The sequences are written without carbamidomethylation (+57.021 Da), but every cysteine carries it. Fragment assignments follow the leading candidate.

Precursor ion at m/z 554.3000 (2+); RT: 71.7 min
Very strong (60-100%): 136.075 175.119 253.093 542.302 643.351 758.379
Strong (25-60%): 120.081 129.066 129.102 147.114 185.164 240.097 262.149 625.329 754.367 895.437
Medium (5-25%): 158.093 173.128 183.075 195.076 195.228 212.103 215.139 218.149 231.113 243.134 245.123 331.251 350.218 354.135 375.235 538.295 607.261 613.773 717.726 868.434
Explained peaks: 175.119 [y1 +R], 542.302 [y5], 643.351 [y6 +T], 758.379 [y7 +D], 895.437 [y8 +H], 350.218 [b3 +VIH], 158.093 [y1-17], 185.164 [a2]
Sequence: VIHDTPAAQR
Est. probability: 99%
Mods: none; Calculated mass: 1106.5833 Da; Share of listed intensity explained: 37%; Bonds covered: 5 of 9; From protein: Nephrocystin 3-like N-terminal domain-containing protein (KXV57_000471, A0A9P8N8D5); Residues: 1500-1509; Residues whose order the peaks leave open: V1-I2, P6-Q9

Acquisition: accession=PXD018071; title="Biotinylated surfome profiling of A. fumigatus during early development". Organism: Aspergillus fumigatus CEA10. Digestion enzyme: trypsin. Note that the instrument was Q Exactive HF.